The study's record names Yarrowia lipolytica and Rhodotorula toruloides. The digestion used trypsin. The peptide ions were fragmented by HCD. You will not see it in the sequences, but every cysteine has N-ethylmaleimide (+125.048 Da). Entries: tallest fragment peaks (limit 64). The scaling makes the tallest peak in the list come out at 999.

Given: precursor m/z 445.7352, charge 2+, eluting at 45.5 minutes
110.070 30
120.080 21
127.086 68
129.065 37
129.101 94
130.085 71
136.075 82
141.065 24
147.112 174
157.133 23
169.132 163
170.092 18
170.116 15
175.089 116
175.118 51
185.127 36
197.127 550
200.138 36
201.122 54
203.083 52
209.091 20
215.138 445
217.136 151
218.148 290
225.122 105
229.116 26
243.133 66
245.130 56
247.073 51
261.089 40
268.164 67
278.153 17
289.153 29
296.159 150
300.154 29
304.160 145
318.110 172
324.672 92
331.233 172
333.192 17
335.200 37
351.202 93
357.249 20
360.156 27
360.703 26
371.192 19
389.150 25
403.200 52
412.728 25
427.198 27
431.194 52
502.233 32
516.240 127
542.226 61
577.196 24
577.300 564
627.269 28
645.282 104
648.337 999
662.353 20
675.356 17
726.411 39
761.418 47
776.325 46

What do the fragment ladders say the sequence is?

The precursor at m/z 445.7352, charge 2+, has a neutral mass of 889.456 Da.

y ions: C-terminus first, starting mass water plus a proton (19.018):
y1 147.112: +128.094 = K
y2 218.148: +71.036 = A
y3 331.233: +113.085 = L/I
y5 577.300: +246.067 = perhaps D + M (order unknown)
y6 648.337: +71.037 = A
y7 761.418: +113.081 = L/I
From the last y ion to the intact peptide (MH+): 129.05 = E

Partial sequence: ELA(246.067 Da)LAK. Any L could be I.

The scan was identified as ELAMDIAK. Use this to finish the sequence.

- MD: calculated 246.067, observed 246.067
Calculated mass 889.458 Da; observed 889.456 Da.

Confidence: 98%
Fragment assignments: 147.112 y1; 218.148 y2; 331.233 y3; 577.300 y5; 289.153 y5++; 648.337 y6; 324.672 y6++; 761.418 y7; 243.133 b2; 129.101 y1-H2O; 130.085 y1-NH3; 200.138 y2-H2O; 201.122 y2-NH3; 225.122 b2-H2O; 296.159 b3-H2O; 427.198 b4-H2O; 542.226 b5-H2O; 215.138 a2; 157.133 internal LA-CO; 175.089 internal AM-CO; 185.127 internal LA; 203.083 internal AM; 229.116 internal DI; 247.073 internal MD; 300.154 internal DIA; 318.110 internal AMD; 360.156 internal MDI; 431.194 internal LAMD